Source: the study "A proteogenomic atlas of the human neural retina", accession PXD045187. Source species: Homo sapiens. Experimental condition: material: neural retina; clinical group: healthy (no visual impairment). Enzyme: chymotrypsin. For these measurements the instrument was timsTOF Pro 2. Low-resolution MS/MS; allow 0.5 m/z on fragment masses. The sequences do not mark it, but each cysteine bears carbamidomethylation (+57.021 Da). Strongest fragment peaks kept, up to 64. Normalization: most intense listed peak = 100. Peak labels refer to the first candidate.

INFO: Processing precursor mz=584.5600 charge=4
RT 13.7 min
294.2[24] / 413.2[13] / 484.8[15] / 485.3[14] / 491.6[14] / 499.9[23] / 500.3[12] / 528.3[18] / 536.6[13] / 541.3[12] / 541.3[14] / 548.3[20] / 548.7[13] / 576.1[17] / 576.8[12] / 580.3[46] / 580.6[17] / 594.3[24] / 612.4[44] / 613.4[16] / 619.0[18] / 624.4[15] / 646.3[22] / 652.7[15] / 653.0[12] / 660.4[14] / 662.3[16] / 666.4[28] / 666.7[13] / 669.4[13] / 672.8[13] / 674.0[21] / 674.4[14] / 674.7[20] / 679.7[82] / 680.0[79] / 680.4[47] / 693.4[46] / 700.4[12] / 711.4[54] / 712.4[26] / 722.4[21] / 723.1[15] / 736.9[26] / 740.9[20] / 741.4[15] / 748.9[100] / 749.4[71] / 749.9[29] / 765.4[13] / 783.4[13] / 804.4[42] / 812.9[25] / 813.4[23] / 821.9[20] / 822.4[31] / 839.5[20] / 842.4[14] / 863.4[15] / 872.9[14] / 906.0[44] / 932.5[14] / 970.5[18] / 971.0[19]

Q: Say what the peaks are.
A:
mz,ion
294.2,y2+
693.4,y6+
700.4,y12++
748.9,y13++
906.0,y16++
971.0,y17++
679.7,y18+++
612.4,b6+
711.4,b7+
839.5,b8+
821.9,b15++
594.3,b6-H2O+
812.9,y14++ or b15-H2O++
580.3,precursor-H2O++++
613.4,b6+ iso1
712.4,b7+ iso1

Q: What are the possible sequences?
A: GIKPESVQPHRPTTNPNTSKF (confidence 99%)

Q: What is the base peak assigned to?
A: m/z 748.9 is assigned as y13++, that is, the last 13 residues (PHRPTTNPNTSKF), charge 2+.